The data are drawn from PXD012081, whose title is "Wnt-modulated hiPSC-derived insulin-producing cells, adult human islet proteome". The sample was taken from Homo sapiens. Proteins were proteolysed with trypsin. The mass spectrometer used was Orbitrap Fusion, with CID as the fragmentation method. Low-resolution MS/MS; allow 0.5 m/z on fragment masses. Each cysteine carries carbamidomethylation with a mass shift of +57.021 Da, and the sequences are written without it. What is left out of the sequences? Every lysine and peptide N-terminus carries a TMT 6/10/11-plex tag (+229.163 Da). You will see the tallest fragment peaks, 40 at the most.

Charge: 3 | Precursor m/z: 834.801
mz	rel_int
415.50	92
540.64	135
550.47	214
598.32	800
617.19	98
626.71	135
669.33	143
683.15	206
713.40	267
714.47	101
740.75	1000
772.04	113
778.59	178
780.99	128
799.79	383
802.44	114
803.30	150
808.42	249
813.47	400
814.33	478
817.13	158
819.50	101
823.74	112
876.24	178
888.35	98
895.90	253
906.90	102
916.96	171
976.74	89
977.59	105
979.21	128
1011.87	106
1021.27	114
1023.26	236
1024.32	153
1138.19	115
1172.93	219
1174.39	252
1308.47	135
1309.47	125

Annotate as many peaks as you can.
y(4) 713.40; y(5) 876.24; y(6) 1023.26; y(9) 1308.47; y(11)²⁺ 780.99; b(3)²⁺ 415.50; b(6)²⁺ 598.32; b(9)²⁺ 740.75; b(10)²⁺ 814.33; b(11)²⁺ 895.90; b(12)²⁺ 976.74; b(7)-H2O²⁺ or y(8)-H2O²⁺ 617.19; b(7)²⁺ or y(8)²⁺ 626.71; b(8)²⁺ or b(2)-NH3 683.15; y(4) 13C 714.47; y(6) 13C 1024.32; y(9) 13C 1309.47

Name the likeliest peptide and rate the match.
IKEIHDGLDFYYSSK
ID confidence: confident
Other candidates: none in contention